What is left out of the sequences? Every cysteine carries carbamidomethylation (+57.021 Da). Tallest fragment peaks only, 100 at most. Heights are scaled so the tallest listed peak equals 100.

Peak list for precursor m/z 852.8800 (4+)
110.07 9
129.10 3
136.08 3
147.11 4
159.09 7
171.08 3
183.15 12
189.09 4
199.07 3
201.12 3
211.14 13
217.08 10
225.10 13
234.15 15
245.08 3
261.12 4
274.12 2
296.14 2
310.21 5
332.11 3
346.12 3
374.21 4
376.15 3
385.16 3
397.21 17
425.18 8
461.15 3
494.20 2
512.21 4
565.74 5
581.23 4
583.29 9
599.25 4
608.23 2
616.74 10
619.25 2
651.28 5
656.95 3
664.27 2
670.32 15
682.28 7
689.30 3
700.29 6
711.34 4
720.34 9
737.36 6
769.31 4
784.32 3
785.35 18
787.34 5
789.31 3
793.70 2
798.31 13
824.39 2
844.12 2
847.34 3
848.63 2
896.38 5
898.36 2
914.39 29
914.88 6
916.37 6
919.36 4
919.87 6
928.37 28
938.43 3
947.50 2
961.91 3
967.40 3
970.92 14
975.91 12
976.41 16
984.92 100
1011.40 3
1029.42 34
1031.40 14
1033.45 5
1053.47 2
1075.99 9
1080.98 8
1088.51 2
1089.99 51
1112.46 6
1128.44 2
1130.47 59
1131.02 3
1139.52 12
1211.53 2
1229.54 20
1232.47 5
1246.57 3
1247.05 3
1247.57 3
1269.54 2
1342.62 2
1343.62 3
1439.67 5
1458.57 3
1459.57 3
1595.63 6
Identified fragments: 110.07 immonium H; 129.10 y1-H2O; 136.08 immonium Y; 147.11 y1; 159.09 immonium W; 171.08 internal-ST-H2O; 183.15 internal-LP-CO; 189.09 internal-ST; 199.07 internal-ES-H2O; 201.12 internal-VT; 211.14 internal-LP; 217.08 internal-ES; 225.10 b2; 234.15 y2; 245.08 internal-ED; 261.12 internal-PY; 274.12 internal-SW; 296.14 b3; 310.21 internal-PLV; 332.11 internal-SED; 346.12 internal-TDE; 374.21 internal-PYL; 385.16 b8-H2O 2+; 397.21 y3; 425.18 b4; 461.15 internal-TDED; 494.20 b5-H2O; 512.21 b5; 565.74 y9 2+; 581.23 b6-H2O; 583.29 y4; 599.25 b6; 616.74 b12 2+; 619.25 b17 3+; 656.95 b18 3+; 670.32 y5; 682.28 b7-H2O; 689.30 b19 3+; 700.29 b7; 711.34 y12-H2O 2+; 720.34 y12 2+; 737.36 internal-PEHPYL; 769.31 b8-H2O; 785.35 y6; 789.31 b15-H2O 2+; 793.70 b22 3+; 798.31 b15 2+; 896.38 y7-H2O; 898.36 b9-H2O; 914.39 y7; 916.37 b9; 928.37 b17 2+; 975.91 b18-H2O 2+; 976.41 b18-NH3 2+; 984.92 b18 2+; 1011.40 y8-H2O; 1029.42 y8; 1031.40 b10; 1033.45 b19 2+; 1080.98 b20-H2O 2+; 1088.51 y18 2+; 1089.99 b20 2+; 1112.46 y9-H2O; 1130.47 y9; 1139.52 b21 2+; 1211.53 y10-H2O; 1229.54 y10; 1232.47 b12; 1246.57 y21 2+; 1247.57 b23 2+; 1342.62 y11; 1343.62 y11 isotope; 1439.67 y12; 1458.57 b14; 1459.57 b14 isotope; 1595.63 b15
ID: HSAESSTSEDNSPEHPYLPLVTDEDSWYSK selected as M+1
Estimated confidence: 0.90
Modified residues: none; Explained intensity: 89%; Protein: RUN domain-containing protein 3A (RUNDC3A, Q59EK9); Location: 221-250; Neutral mass: 3407.491 Da (M+1 peak)

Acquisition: The sample analysed here came from Homo sapiens. Protein digestion was performed with trypsin. Ion dissociation was performed by HCD.